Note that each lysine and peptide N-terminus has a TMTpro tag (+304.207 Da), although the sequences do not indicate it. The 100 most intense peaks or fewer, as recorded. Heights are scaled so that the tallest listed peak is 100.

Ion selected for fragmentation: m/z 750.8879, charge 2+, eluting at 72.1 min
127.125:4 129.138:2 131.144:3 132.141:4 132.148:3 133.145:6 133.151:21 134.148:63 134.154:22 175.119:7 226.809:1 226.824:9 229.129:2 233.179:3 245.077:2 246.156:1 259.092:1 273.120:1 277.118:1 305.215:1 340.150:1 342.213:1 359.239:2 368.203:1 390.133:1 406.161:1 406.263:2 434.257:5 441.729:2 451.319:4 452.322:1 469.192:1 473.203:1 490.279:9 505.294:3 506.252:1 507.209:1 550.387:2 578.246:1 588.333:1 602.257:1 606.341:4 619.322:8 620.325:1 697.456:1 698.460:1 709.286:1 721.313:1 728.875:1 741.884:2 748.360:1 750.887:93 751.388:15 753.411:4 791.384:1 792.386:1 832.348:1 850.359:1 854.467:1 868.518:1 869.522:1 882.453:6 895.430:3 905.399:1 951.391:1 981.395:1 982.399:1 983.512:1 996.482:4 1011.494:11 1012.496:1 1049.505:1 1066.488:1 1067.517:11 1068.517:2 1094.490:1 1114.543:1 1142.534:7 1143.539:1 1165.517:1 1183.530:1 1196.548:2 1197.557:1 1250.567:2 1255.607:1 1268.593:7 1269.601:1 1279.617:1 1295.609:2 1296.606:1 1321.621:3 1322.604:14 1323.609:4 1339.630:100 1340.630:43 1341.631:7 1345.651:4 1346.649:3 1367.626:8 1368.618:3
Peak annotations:
y1	175.119
y2	246.156
y3	359.239
y4	490.279
y5	619.322
y6	748.360
y7	895.430
y8	996.482
y9	1067.517
b1	434.257
b2	505.294
b3	606.341
b4	753.411
b5	882.453
b6	1011.494
b7	1142.534
b8	1255.607
y2-NH3	229.129
y3-NH3	342.213
y9-H2O	1049.505
b3-H2O	588.333
a1	406.263
a7	1114.543
p-H2O++	741.884
p++	750.887
internal EEM	390.133
internal FEE	406.161
internal TFEE	507.209
cleaved tag	305.215
reporter	127.125
reporter	129.138
reporter	131.144
reporter	132.141
reporter	132.148
reporter	133.145
reporter	133.151
reporter	134.148
reporter	134.154
y5 13C	620.325
p++ 13C	751.388
b6 13C	1012.496
y9 13C	1068.517
b7 13C	1143.539
Possible peptides:
1) Q(+0.98)ATFEEMIAR 99%
Modified residues: deamidation on Q1; Elemental formula: C59[13C]7H106N14[15N]2O21S; Matched intensity: 57%; Bonds covered: 9 of 9; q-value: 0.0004; Residues the ladder does not order: none

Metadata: Proteins were subjected to digestion with trypsin. Measurements were performed with Orbitrap Fusion Lumos as the instrument.